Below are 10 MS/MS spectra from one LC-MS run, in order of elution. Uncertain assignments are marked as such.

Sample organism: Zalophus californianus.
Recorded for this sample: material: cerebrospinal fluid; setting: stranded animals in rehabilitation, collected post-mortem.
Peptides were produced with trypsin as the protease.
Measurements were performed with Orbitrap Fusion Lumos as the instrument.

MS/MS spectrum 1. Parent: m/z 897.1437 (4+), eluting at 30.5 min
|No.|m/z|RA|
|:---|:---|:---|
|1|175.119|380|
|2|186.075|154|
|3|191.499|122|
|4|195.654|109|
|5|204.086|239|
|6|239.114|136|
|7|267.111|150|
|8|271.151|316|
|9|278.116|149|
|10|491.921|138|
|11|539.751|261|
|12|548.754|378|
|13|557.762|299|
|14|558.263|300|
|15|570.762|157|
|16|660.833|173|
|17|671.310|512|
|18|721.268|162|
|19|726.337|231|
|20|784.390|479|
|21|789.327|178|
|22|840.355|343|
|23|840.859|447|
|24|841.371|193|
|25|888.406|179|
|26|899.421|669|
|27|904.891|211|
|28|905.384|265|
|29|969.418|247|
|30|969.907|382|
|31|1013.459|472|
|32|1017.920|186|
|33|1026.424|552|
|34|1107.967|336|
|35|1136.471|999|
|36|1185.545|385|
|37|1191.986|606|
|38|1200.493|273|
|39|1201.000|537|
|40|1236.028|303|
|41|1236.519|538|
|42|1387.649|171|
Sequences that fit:
  NRPSSELDNTAQGYNEESEEERGHEGGYHHR picked at isotope +1 (prob. 0.98)
Modified residues: none; Calculated mass: 3583.5333 Da; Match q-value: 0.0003
Labelled peaks:
1136.471: y19++
899.421: b8
1191.986: y20-NH3++
1026.424: y17++
1236.519: y21++ M+1
1201.000: y20++ M+1
671.310: b6
784.390: b7
1013.459: b9
840.859: y14++ M+1
1185.545: b11
175.119: y1
548.754: b10-H2O++
840.355: y14++
1107.967: y18++
271.151: b2
1236.028: y21++
558.263: b10++ M+1
557.762: b10++
1200.493: y20++
969.418: y16++
726.337: y6
904.891: y15++
1017.920: y17-NH3++
267.111: HE internal
278.116: YN internal
239.114: HE-CO internal

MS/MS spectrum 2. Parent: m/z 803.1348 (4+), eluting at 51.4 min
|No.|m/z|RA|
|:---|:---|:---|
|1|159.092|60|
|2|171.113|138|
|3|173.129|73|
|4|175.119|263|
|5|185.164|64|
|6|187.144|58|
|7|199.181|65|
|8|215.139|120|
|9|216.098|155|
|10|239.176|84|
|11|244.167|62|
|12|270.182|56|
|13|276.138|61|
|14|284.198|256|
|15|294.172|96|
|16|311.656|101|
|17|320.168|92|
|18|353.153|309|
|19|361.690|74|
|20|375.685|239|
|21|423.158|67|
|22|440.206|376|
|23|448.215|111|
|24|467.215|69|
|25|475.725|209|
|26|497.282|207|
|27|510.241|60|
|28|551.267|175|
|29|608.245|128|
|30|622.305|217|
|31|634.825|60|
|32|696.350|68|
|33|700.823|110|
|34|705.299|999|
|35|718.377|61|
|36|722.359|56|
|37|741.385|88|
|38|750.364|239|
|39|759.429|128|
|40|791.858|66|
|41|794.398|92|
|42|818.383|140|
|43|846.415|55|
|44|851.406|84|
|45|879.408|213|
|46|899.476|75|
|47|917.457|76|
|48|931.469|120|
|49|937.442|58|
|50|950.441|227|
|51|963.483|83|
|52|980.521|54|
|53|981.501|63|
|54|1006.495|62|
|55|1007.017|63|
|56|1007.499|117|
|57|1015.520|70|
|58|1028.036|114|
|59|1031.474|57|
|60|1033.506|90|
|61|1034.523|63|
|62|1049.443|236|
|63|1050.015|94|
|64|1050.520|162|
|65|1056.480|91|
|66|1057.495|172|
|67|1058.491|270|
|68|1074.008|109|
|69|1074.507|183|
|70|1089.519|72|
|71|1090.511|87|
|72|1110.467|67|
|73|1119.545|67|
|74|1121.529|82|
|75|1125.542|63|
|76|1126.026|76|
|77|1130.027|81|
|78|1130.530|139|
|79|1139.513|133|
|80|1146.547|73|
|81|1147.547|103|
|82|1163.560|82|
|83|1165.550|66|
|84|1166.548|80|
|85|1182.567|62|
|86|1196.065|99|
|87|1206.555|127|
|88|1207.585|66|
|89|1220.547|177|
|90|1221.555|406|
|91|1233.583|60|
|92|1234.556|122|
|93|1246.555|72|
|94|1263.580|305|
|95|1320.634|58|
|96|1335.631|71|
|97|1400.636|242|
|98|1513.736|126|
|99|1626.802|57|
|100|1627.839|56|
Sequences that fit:
  RHQEAQEAC(cam)SSQGLILHGSGMLLPC(cam)GTDR picked at isotope +1 (prob. 0.99)
Modified residues: carbamidomethylation on C9 and carbamidomethylation on C25; Calculated mass: 3207.4972 Da; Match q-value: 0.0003
Labelled peaks:
705.299: y6
1221.555: y23-NH3++
440.206: b7++
353.153: y6++
1263.580: y12
175.119: y1
284.198: GLI internal
1400.636: y13
375.685: b6++
750.364: b6
950.441: b8
622.305: b5
879.408: b7
475.725: b8++
1074.507: b20++ M+1
551.267: b4
1050.520: y20++ M+1
216.098: y4-NH3++
818.383: y7
1130.530: b21-H2O++
171.113: GL internal
1139.513: b21++
608.245: y5
1206.555: y11
1513.736: y14
931.469: y8
448.215: y4
700.823: y13++
1074.008: b20++
311.656: b5++
1196.065: b22++
294.172: b2
1050.015: y20++
851.406: a7
1121.529: y21-NH3++
1130.027: y21++
1246.555: y12-NH3
467.215: b8-NH3++
1110.467: b9
1165.550: y22++
791.858: b14++
1006.495: y19++
276.138: b4++
1320.634: y25-H2O++
1626.802: y15

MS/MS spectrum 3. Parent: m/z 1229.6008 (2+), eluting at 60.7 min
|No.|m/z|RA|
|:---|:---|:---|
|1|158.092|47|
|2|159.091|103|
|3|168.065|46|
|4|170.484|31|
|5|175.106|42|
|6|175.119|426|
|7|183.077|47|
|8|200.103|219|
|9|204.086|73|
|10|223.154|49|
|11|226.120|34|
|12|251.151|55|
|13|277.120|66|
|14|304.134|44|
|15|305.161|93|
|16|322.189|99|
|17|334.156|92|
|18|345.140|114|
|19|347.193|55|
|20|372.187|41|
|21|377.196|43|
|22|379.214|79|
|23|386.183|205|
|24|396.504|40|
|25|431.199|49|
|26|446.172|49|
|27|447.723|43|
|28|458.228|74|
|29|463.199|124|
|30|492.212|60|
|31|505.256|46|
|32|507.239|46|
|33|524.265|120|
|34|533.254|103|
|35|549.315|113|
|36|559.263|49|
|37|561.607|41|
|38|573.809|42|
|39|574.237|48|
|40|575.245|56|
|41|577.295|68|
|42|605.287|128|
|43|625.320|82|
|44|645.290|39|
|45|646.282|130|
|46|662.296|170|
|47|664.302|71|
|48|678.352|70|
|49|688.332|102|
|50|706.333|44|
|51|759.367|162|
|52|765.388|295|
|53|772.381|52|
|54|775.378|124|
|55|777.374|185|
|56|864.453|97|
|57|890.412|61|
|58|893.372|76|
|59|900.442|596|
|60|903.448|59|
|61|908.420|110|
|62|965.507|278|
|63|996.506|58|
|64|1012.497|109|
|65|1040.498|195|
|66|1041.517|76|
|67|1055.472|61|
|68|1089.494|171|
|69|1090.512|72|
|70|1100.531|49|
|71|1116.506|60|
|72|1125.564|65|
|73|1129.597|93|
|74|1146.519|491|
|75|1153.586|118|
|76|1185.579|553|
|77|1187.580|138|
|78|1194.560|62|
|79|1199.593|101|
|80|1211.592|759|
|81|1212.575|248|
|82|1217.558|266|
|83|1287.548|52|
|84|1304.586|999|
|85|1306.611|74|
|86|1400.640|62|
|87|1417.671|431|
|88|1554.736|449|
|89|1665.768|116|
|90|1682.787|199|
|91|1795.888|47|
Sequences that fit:
  AQWFEIQHISAGPVQC(cam)NNAMR picked at isotope +1 (prob. 0.90)
Modified residues: carbamidomethylation on C16; Calculated mass: 2456.1478 Da; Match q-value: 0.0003
Labelled peaks:
1304.586: y12
1146.519: y10
1554.736: y14
1417.671: y13
175.119: y1
1217.558: y11
200.103: b2
386.183: b3
1682.787: y15
1040.498: b8
1089.494: y9
662.296: b5
605.287: y5
463.199: WFE internal
775.378: b6
1153.586: b9
1665.768: y15-NH3
1012.497: a8
159.091: imm. W
533.254: b4
334.156: WF internal
893.372: y7
277.120: FE internal
1400.640: y13-NH3
903.448: b7
251.151: HI internal
1287.548: y12-NH3
223.154: HI-CO internal
183.077: b2-NH3
1795.888: y16
158.092: y1-NH3
505.256: a4
377.196: y3
226.120: AGP internal

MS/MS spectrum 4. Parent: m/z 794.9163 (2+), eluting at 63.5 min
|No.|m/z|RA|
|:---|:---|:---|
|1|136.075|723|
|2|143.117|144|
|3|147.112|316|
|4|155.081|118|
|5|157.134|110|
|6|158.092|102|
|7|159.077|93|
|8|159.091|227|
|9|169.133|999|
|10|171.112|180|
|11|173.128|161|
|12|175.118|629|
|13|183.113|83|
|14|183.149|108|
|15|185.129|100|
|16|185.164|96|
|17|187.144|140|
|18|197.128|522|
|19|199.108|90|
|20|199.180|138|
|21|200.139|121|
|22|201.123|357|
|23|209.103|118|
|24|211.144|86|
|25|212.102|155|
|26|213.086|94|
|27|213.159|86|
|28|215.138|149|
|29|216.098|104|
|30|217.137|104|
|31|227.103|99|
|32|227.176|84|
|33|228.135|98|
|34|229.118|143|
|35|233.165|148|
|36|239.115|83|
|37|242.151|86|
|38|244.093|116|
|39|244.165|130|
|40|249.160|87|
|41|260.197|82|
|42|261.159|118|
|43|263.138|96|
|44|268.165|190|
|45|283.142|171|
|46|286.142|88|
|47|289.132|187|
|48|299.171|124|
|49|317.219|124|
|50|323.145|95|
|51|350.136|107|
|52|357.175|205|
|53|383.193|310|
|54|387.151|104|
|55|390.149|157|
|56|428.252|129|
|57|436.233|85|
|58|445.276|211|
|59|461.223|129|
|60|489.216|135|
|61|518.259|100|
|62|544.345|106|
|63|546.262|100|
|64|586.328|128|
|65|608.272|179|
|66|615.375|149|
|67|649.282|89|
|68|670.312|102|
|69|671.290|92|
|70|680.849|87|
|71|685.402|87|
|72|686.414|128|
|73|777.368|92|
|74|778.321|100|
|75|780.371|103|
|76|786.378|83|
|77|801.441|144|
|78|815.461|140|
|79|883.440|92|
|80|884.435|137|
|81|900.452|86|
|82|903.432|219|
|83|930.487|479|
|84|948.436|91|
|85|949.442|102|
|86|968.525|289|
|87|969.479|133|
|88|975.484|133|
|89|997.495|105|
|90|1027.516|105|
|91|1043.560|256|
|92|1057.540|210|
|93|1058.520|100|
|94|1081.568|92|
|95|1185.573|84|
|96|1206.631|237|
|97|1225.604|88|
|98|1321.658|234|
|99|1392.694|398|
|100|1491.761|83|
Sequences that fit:
  PVADYLDEAAVQGLK (prob. 0.99)
Modified residues: none; Calculated mass: 1587.8144 Da; Precursor error: +2.3 ppm; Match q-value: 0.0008
Labelled peaks:
169.133: a2
136.075: imm. Y
197.128: b2
930.487: y9
1392.694: y13
147.112: y1
383.193: b4
1043.560: y10
1206.631: y11
1321.658: y12
445.276: y4
268.165: b3
615.375: y6
815.461: y8
428.252: y4-NH3
686.414: y7
317.219: y3
299.171: AVQ internal
350.136: ADY internal
544.345: y5
387.151: DEAA internal
518.259: a5
546.262: b5
242.151: AAV internal
1491.761: y14
260.197: y2

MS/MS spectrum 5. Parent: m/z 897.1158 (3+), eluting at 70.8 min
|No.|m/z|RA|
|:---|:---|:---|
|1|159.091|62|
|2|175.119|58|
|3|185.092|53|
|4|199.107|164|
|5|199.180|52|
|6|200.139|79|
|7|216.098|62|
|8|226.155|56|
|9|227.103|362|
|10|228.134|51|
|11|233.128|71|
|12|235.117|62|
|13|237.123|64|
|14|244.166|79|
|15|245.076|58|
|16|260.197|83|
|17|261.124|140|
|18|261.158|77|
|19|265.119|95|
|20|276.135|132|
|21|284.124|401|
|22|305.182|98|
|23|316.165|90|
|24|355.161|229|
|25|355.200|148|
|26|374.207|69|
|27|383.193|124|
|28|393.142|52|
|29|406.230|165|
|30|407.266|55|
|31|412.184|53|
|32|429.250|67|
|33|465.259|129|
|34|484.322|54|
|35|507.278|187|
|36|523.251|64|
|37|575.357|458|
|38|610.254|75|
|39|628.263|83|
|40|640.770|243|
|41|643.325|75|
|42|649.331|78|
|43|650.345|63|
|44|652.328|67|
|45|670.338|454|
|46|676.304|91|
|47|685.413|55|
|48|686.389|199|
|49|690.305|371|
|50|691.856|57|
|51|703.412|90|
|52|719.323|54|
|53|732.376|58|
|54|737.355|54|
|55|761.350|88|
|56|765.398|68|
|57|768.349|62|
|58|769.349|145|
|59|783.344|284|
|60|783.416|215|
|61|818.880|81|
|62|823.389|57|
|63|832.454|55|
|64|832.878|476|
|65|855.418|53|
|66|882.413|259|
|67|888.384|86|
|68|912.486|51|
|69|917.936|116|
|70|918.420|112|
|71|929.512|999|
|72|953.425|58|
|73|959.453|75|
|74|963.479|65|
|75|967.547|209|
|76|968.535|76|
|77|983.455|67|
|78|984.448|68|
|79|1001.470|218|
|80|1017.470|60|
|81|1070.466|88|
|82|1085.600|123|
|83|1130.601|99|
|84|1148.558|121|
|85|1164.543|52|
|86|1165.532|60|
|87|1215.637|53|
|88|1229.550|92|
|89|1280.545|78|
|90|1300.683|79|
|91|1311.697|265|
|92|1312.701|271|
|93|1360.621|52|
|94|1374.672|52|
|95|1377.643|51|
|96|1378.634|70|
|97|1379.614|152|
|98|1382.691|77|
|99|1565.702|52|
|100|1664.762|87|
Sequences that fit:
  GAGPESEPYIFQTPEGVPEQPAFLK picked at isotope +1 (prob. 0.99)
Modified residues: none; Calculated mass: 2687.3119 Da; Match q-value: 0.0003
Labelled peaks:
929.512: y8
575.357: y5
284.124: GPE internal
1312.701: y12 M+1
1311.697: y12
355.161: PEQ internal
686.389: y6-NH3
465.259: y8++
383.193: PEGV internal
1085.600: y10
703.412: y6
316.165: PAF internal
888.384: b9
260.197: y2
628.263: b7
649.331: PYIFQ internal
610.254: b7-H2O
374.207: PYI internal
983.455: b10-H2O
429.250: PAFL internal
523.251: PEQPA internal
832.454: y7
407.266: y3
412.184: b5
1360.621: b13-NH3
1377.643: b13
912.486: y8-NH3

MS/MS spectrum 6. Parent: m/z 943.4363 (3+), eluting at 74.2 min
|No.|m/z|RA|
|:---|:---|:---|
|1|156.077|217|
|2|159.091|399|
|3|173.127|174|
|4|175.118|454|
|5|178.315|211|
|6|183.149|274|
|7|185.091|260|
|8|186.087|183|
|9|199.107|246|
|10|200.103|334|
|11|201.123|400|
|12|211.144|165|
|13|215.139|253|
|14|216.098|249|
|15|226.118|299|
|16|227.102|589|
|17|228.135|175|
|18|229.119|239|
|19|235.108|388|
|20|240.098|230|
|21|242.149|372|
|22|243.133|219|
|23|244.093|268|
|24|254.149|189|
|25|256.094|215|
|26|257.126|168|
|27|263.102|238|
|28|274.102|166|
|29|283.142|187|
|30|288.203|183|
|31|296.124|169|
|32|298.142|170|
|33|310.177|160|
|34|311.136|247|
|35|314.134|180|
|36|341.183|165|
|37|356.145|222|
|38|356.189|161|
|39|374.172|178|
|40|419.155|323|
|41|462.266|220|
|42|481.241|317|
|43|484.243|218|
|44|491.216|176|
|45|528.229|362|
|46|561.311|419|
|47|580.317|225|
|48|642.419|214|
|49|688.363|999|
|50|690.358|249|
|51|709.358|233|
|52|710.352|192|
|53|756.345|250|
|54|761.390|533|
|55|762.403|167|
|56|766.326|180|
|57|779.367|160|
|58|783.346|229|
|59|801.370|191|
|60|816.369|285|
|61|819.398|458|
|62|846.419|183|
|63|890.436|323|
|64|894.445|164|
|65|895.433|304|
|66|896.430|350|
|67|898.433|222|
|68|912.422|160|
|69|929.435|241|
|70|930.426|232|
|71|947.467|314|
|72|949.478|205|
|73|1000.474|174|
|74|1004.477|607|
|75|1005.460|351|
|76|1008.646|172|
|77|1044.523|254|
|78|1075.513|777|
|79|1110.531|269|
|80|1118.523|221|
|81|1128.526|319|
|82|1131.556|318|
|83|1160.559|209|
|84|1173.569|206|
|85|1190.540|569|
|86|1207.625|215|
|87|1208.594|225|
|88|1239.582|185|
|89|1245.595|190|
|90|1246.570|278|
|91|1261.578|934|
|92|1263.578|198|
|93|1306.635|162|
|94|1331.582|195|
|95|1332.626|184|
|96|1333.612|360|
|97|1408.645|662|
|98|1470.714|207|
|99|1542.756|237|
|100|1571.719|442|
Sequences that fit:
  QDLEDSLQAQQYFADANEAESWLR picked at isotope +1 (prob. 0.99)
Modified residues: none; Calculated mass: 2826.2733 Da; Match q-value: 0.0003
Labelled peaks:
1261.578: y11
1075.513: y9
1408.645: y12
1004.477: y8
1190.540: y10
761.390: y6
175.118: y1
1571.719: y13
561.311: y4
159.091: imm. W
1005.460: y17-NH3++
890.436: y7
1128.526: b10
244.093: b2
216.098: a2
690.358: y5
929.435: b8
783.346: b7-H2O
801.370: b7
288.203: y2
1000.474: b9

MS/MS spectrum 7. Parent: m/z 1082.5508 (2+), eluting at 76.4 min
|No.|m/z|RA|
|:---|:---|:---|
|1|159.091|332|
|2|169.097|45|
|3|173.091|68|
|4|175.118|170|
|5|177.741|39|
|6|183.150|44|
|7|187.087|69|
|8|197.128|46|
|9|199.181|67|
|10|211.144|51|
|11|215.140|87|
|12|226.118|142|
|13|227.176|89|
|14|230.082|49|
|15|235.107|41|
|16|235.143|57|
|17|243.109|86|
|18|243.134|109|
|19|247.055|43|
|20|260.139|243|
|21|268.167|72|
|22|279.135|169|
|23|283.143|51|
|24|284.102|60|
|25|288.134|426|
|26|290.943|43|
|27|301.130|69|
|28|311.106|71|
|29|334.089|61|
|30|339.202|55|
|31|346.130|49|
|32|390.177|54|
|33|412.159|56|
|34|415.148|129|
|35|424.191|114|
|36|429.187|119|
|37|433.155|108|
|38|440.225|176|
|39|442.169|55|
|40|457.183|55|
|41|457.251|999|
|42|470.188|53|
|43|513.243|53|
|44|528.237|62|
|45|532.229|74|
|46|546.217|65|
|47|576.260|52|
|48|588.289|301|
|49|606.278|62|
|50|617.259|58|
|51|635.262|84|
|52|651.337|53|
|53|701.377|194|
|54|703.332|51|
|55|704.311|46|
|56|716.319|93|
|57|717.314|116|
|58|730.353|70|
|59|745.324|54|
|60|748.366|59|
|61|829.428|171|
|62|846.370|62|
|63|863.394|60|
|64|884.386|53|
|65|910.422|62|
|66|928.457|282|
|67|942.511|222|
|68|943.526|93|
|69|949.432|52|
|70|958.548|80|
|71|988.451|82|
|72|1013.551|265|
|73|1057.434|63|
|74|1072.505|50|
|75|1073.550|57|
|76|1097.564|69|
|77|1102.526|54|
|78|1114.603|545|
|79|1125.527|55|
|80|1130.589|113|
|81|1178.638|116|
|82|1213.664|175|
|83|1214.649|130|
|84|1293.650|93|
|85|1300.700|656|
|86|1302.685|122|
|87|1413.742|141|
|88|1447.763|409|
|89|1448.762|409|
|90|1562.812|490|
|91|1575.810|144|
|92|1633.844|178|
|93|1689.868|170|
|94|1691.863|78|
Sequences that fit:
  TWWNQFSVTALQLMPANR picked at isotope +1 (prob. 0.99)
Modified residues: none; Calculated mass: 2162.0731 Da; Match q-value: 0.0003
Labelled peaks:
457.251: y4
1300.700: y12
1114.603: y10
288.134: b2
1447.763: y13
1448.762: y13 M+1
159.091: imm. W
588.289: y5
1013.551: y9
260.139: a2
942.511: y8
701.377: y6
440.225: y4-NH3
1213.664: y11
829.428: y7
175.118: y1
1689.868: y15
1575.810: b13
429.187: WNQ internal
716.319: b5
243.109: NQ internal
301.130: WN internal
1097.564: y10-NH3
173.091: TA internal
846.370: b6-NH3
863.394: b6
390.177: NQF internal
169.097: PA internal
235.107: FS internal

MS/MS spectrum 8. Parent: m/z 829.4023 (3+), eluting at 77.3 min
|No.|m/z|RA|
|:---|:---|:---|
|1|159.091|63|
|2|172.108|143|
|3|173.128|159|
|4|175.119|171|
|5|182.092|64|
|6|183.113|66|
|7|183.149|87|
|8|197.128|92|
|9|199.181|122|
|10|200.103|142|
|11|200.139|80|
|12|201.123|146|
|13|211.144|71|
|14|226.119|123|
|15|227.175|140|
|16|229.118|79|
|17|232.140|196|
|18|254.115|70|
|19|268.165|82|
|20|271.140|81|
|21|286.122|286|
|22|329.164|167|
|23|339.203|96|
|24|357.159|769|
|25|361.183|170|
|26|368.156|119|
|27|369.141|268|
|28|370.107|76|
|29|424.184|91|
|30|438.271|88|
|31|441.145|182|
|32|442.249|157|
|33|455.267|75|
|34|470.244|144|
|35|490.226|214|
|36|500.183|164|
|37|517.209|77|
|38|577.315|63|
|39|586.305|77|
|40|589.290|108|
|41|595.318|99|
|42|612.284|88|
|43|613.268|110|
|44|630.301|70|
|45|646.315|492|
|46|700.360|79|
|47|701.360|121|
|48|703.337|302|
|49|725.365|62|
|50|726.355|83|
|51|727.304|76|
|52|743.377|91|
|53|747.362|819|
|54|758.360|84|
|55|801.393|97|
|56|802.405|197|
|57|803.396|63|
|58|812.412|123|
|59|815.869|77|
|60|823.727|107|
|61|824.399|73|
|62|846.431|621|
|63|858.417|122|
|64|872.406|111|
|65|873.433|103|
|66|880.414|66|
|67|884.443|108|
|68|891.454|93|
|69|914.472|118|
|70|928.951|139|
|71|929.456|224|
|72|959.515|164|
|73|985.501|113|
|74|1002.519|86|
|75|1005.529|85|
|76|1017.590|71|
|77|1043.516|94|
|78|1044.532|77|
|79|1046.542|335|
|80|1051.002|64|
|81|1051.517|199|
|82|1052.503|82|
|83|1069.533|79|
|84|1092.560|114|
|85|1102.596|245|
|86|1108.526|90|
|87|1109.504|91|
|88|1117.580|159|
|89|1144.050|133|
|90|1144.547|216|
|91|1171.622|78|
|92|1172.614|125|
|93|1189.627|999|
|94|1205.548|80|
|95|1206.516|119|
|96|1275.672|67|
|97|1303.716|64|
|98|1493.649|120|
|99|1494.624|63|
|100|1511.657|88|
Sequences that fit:
  QAADMILLDDNFASIVTGVEEGR + a sodium ion in place of a proton (+21.982 Da) (site open) (prob. 0.90)
Labelled peaks:
747.362: y7
846.431: y8
646.315: y6
1046.542: y10
369.141: b4-NH3
929.456: y17++ M+1
1144.547: y21++ M+1
490.226: y4
232.140: y2
175.119: y1
361.183: y3
500.183: b5-NH3
959.515: y9
1117.580: y11
173.128: SI-CO internal
201.123: SI internal
172.108: a2
200.103: b2
227.175: IL internal
928.951: y17++
1144.050: y21++
199.181: IL-CO internal
368.156: b4-H2O
985.501: y18++
872.406: y16++
613.268: b6-NH3
589.290: y5
823.727: precursor-NH3+++
743.377: b7
1108.526: y20++
612.284: b6-H2O
758.360: y14++
726.355: b7-NH3
271.140: b3
229.118: LD internal
517.209: b5
815.869: y15++
254.115: b3-NH3
630.301: b6
183.113: SI-H2O internal
1051.002: y19++
182.092: b2-H2O
725.365: b7-H2O

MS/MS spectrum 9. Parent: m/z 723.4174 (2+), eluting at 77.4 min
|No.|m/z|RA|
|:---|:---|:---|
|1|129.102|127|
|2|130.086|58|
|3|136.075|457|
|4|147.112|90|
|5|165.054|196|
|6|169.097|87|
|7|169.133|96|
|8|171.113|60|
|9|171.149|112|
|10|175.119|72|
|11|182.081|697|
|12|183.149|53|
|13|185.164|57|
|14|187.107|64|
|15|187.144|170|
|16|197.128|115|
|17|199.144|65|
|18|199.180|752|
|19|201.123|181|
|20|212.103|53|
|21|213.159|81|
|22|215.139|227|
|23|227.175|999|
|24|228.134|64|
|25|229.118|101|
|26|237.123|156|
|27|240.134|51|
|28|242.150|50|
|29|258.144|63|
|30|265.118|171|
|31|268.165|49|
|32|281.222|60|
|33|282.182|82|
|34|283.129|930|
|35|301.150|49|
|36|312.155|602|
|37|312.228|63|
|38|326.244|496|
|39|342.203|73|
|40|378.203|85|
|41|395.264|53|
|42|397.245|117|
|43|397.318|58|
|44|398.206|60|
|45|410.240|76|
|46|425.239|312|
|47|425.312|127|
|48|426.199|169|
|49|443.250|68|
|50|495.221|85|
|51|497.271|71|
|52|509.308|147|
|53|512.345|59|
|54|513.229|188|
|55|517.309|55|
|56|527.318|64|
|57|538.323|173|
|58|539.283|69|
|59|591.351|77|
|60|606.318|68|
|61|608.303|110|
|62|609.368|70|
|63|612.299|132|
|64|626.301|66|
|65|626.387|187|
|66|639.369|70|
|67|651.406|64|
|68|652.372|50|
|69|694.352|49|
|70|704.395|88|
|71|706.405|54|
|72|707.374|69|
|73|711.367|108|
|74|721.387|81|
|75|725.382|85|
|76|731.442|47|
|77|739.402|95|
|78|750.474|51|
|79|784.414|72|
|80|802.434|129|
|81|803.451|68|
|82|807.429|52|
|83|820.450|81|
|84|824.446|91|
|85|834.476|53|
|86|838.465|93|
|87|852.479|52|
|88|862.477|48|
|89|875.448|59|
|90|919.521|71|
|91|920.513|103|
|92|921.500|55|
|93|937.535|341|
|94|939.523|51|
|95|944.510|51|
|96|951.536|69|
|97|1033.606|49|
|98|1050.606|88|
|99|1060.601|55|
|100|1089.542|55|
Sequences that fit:
  IIVVSNPVDILTY (prob. 0.80)
  LLVVSNPVDILTY (prob. 0.15)
Labelled peaks (top candidate):
227.175: b2
283.129: y2
199.180: a2
182.081: y1
312.155: PVD internal
326.244: b3
136.075: imm. Y
937.535: b9
425.239: PVDI internal
215.139: LT internal
626.387: b6
201.123: DI-CO internal
538.323: PVDIL internal
265.118: y2-H2O
187.144: LT-CO internal
426.199: NPVD internal
802.434: y7-H2O
425.312: b4
197.128: PV internal
171.149: VV-CO internal
920.513: b9-NH3
229.118: DI internal
169.133: PV-CO internal
169.097: VS-H2O internal
378.203: y3-H2O
820.450: y7
213.159: IV internal
342.203: DIL internal
919.521: b9-H2O
639.369: PVDILT internal
606.318: y5-H2O
443.250: DILT internal
199.144: VV internal
187.107: VS internal
312.228: IVV internal
398.206: VSNP internal
512.345: b5
397.318: a4
185.164: IV-CO internal
212.103: NP internal
301.150: VSN internal

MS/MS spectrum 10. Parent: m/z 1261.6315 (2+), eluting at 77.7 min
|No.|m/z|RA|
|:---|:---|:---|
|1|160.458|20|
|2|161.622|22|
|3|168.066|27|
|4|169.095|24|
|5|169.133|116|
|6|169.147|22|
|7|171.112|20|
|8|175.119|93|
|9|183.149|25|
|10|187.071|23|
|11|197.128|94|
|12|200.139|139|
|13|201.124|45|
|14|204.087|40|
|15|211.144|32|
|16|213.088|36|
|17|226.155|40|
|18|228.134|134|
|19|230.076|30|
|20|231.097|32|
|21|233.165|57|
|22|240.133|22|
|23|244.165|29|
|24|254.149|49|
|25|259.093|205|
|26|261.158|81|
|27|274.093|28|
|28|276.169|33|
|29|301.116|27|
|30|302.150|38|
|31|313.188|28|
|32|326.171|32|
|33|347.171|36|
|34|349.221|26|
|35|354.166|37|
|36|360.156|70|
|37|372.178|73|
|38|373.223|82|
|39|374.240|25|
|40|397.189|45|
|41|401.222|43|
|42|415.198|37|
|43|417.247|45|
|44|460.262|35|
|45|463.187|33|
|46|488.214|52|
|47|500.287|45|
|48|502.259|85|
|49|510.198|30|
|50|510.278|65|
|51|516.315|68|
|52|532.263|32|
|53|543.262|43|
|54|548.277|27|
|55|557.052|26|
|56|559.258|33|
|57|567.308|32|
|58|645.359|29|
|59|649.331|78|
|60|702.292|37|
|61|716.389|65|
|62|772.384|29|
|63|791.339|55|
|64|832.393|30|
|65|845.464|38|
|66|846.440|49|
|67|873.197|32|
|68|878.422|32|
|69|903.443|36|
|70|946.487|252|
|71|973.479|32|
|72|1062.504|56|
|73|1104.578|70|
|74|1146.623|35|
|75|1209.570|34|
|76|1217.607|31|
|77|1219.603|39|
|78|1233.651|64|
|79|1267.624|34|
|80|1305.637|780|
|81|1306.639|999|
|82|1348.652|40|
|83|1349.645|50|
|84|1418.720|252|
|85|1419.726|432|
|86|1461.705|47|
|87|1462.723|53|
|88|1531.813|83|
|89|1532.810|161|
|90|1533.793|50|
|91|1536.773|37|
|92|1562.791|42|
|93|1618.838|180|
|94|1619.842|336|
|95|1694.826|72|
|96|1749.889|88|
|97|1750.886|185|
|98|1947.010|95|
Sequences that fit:
  EEIFGPVMSILPFDTEAEVLER picked at isotope +1 (prob. 0.99)
Modified residues: none; Calculated mass: 2520.2458 Da; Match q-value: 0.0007
Labelled peaks:
1306.639: y11 M+1
1305.637: y11
1419.726: y12 M+1
1619.842: y14 M+1
1418.720: y12
946.487: y8
259.093: b2
1750.886: y15 M+1
1618.838: y14
1532.810: y13 M+1
175.119: y1
1749.889: y15
1531.813: y13
372.178: b3
360.156: PFD internal
516.315: y4
716.389: y6
254.149: GPV internal
417.247: y3
401.222: FGPV internal
302.150: FGP internal
354.166: b3-H2O
903.443: b8
231.097: a2
772.384: b7
645.359: y5